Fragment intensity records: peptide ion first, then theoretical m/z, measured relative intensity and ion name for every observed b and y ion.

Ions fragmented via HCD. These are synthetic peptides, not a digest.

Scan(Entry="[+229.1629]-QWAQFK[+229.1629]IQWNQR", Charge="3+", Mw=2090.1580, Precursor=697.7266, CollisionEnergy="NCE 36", x=[120.081, 175.119, 303.178, 358.229, 417.220, 544.308, 601.354, 603.300, 615.345, 624.369, 674.888, 680.911, 731.358, 738.917, 743.404, 744.940, 774.436, 837.980, 844.442, 867.476, 890.472, 895.001, 959.030, 1201.700, 1348.769], I=[36, 100, 12, 76, 18, 39, 11, 27, 36, 88, 21, 47, 21, 22, 31, 77, 42, 18, 29, 77, 21, 25, 51, 9, 10], ion=["F immonium", "y1+", "y2+", "b1+", "y3+", "b2+", "y7++", "y4+", "b3+", "b6++", "y8++", "b7++", "y5+", "y9++", "b4+", "b8++", "y10++", "b9++", "y6+", "y11++", "b5+", "b10++", "b11++", "y7+", "y8+"])

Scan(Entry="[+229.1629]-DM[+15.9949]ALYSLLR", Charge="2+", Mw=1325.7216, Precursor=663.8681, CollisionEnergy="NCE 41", x=[175.119, 288.203, 345.197, 401.287, 488.319, 563.270, 651.382, 676.354, 764.466, 835.504, 839.417, 926.449], I=[100, 12, 37, 10, 6, 13, 11, 12, 9, 30, 4, 8], ion=["y1+", "y2+", "b1+", "y3+", "y4+", "b3+", "y5+", "b4+", "y6+", "y7+", "b5+", "b6+"])

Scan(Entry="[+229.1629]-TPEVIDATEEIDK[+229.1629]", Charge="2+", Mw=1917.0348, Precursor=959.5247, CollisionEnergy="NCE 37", x=[331.218, 376.276, 491.303, 557.313, 604.387, 656.382, 733.429, 769.466, 794.419, 862.472, 884.493, 955.530, 963.520, 1034.557, 1056.578, 1149.584, 1185.620, 1262.668, 1314.663, 1361.736, 1427.747, 1490.779, 1542.774, 1587.832], I=[77, 100, 24, 39, 21, 31, 17, 12, 1, 11, 36, 9, 17, 30, 3, 21, 6, 15, 7, 6, 3, 2, 5, 19], ion=["b1+", "y1+", "y2+", "b3+", "y3+", "b4+", "y4+", "b5+", "y12++", "y5+", "b6+", "b7+", "y6+", "y7+", "b8+", "y8+", "b9+", "y9+", "b10+", "y10+", "b11+", "y11+", "b12+", "y12+"])

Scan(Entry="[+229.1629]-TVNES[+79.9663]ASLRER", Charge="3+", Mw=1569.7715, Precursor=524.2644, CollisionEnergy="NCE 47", x=[175.119, 230.635, 304.162, 330.693, 331.218, 366.212, 430.286, 460.263, 544.329, 573.347, 673.372, 731.416], I=[100, 3, 27, 6, 87, 13, 59, 3, 48, 2, 9, 2], ion=["y1+", "y3++", "y2+", "y5++", "b1+", "y6++", "b2+", "y3+", "b3+", "y4+", "b4+", "y6+"])

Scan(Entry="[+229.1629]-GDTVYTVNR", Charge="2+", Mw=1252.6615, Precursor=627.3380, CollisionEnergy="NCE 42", x=[175.119, 287.192, 289.162, 388.230, 402.219, 489.278, 503.266, 602.335, 652.341, 751.410, 765.398, 852.457, 866.446, 965.514, 967.484], I=[94, 11, 14, 10, 66, 12, 57, 100, 15, 10, 49, 40, 26, 4, 3], ion=["y1+", "b1+", "y2+", "y3+", "b2+", "y4+", "b3+", "b4+", "y5+", "y6+", "b5+", "y7+", "b6+", "b7+", "y8+"])

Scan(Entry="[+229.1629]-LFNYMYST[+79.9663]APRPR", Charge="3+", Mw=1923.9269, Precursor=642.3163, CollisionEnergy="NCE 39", x=[175.119, 263.166, 272.172, 298.685, 343.254, 490.323, 525.326, 596.363, 767.429, 898.469, 1061.533], I=[17, 35, 23, 43, 29, 24, 22, 10, 100, 49, 8], ion=["y1+", "y4++", "y2+", "y5++", "b1+", "b2+", "y4+", "y5+", "b4+", "b5+", "b6+"])

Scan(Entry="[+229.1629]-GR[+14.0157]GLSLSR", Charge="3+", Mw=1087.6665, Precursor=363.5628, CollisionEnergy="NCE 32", x=[175.119, 229.158, 231.637, 257.669, 262.151, 287.192, 357.727, 375.235, 414.269, 457.785, 462.267, 575.351, 632.373, 714.446], I=[67, 20, 3, 8, 25, 9, 63, 28, 35, 49, 100, 13, 31, 6], ion=["y1+", "b2++", "y4++", "b3++", "y2+", "b1+", "b5++", "y3+", "b6++", "b7++", "y4+", "y5+", "y6+", "b5+"])

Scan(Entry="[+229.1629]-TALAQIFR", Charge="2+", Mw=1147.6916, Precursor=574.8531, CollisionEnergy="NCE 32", x=[175.119, 322.187, 331.218, 402.255, 435.271, 515.339, 563.330, 586.376, 634.367, 714.435, 747.451, 818.488, 827.519, 974.587], I=[70, 8, 27, 19, 4, 31, 5, 37, 18, 100, 19, 41, 66, 34], ion=["y1+", "y2+", "b1+", "b2+", "y3+", "b3+", "y4+", "b4+", "y5+", "b5+", "y6+", "y7+", "b6+", "b7+"])

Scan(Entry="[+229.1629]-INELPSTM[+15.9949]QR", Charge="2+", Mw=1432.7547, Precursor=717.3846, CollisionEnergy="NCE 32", x=[175.119, 303.178, 343.254, 457.297, 586.340, 699.424, 735.345, 796.477, 848.429, 883.509, 984.556, 1091.515, 1131.592, 1259.650], I=[31, 7, 33, 13, 65, 100, 22, 6, 15, 18, 20, 28, 6, 13], ion=["y1+", "y2+", "b1+", "b2+", "b3+", "b4+", "y6+", "b5+", "y7+", "b6+", "b7+", "y9+", "b8+", "b9+"])

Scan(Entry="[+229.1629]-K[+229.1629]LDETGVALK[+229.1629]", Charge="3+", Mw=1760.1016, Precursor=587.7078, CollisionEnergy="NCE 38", x=[294.218, 350.760, 376.276, 408.273, 409.271, 472.794, 473.792, 489.360, 523.318, 551.829, 560.397, 601.363, 636.882, 659.465, 693.424, 700.512, 716.487, 815.539, 817.534, 944.582, 946.577, 1061.604, 1102.651, 1174.688, 1201.719, 1272.756], I=[9, 6, 38, 100, 4, 26, 1, 27, 18, 56, 46, 39, 34, 7, 7, 1, 15, 5, 10, 2, 12, 3, 4, 4, 3, 3], ion=["b1++", "b2++", "y1+", "b3++", "y6++", "b4++", "y7++", "y2+", "b5++", "b6++", "y3+", "b7++", "b8++", "y4+", "b9++", "b2+", "y5+", "b3+", "y6+", "b4+", "y7+", "y8+", "b6+", "y9+", "b7+", "b8+"])

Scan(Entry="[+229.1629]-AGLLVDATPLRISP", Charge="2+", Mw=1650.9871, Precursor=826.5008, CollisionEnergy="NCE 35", x=[116.071, 203.103, 301.207, 358.229, 471.313, 584.397, 668.911, 682.425, 683.465, 725.453, 768.969, 783.472, 798.492, 854.509, 869.529, 969.536, 970.577, 1068.605, 1181.689, 1294.773, 1351.794], I=[14, 11, 33, 20, 42, 43, 49, 16, 23, 13, 26, 9, 100, 99, 23, 21, 41, 21, 27, 8, 18], ion=["y1+", "y2+", "b1+", "b2+", "b3+", "b4+", "b11++", "y6+", "b5+", "b12++", "b13++", "y7+", "b6+", "y8+", "b7+", "y9+", "b8+", "y10+", "y11+", "y12+", "y13+"])

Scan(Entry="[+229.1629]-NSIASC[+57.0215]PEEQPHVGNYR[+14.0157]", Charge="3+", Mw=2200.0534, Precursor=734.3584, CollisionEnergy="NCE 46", x=[189.135, 344.213, 352.198, 380.198, 431.245, 523.262, 544.329, 615.366, 622.331, 702.398, 759.390, 856.442, 862.429, 1088.524, 1113.544, 1217.567], I=[42, 32, 6, 14, 100, 46, 81, 84, 37, 43, 15, 28, 21, 3, 3, 3], ion=["y1+", "b1+", "y2+", "y6++", "b2+", "y4+", "b3+", "b4+", "y5+", "b5+", "y6+", "y7+", "b6+", "b8+", "y9+", "b9+"])

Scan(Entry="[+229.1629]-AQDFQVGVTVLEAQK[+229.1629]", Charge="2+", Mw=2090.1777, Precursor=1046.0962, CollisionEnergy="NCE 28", x=[376.276, 544.293, 575.371, 819.420, 918.488, 1017.614, 1173.704], I=[33, 100, 67, 67, 67, 33, 67], ion=["y1+", "b3+", "y3+", "b5+", "b6+", "y7+", "y9+"])